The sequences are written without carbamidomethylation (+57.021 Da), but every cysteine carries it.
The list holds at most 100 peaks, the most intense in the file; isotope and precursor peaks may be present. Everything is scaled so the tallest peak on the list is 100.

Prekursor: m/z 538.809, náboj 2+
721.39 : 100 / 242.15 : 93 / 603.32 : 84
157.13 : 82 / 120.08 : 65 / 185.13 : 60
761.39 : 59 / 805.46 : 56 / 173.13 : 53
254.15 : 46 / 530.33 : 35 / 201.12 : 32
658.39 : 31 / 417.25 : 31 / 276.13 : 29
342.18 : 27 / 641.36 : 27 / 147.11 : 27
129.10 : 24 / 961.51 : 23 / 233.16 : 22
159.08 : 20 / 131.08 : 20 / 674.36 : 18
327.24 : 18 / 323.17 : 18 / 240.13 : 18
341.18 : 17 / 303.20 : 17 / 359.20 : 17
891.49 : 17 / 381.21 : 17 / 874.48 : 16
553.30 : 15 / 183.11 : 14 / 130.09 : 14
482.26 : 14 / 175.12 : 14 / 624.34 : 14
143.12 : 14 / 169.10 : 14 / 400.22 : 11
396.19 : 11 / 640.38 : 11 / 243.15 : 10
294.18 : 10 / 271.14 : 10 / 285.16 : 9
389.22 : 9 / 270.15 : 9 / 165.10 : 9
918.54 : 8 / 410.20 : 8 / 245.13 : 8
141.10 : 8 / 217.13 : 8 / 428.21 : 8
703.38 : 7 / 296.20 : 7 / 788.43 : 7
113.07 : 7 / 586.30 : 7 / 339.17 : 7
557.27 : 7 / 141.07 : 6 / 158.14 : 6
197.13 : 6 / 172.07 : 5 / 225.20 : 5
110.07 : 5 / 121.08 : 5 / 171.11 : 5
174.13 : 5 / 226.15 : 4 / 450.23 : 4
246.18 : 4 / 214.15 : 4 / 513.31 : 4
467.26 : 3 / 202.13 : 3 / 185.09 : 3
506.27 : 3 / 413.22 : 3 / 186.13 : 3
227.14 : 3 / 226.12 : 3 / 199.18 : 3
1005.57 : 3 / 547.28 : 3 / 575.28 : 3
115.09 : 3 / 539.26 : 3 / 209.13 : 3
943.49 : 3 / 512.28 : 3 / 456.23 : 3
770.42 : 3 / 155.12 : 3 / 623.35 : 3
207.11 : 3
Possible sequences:
1. ASLFQINGVK - near certain
Modifications: none | Monoisotopic mass: 1075.6026 Da | Share of listed intensity explained: 30% | Cleavages seen: 9 of 9 | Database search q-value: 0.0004
Peaks accounted for: 120.08 imm. F; 121.08 imm. F M+1; 129.10 y1-18; 130.09 y1-17; 131.08 a2; 141.07 b2-18; 147.11 y1; 159.08 b2; 246.18 y2; 254.15 b3-18; 271.14 internal NGV; 285.16 internal ING; 303.20 y3; 389.22 internal LFQ; 400.22 y4-17; 413.22 internal QING; 417.25 y4; 513.31 y5-17; 530.33 y5; 547.28 b5; 641.36 y6-17; 658.39 y6; 788.43 y7-17; 805.46 y7; 918.54 y8; 1005.57 y9

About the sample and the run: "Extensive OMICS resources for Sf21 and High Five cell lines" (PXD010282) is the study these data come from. The study's record names Spodoptera frugiperda and Trichoplusia ni. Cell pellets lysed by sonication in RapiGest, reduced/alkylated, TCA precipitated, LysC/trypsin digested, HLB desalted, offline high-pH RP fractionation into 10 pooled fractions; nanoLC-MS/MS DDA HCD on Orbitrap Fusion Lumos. The proteins were cleaved with trypsin. The software merged each recognised isotope cluster into one peak at charge 1.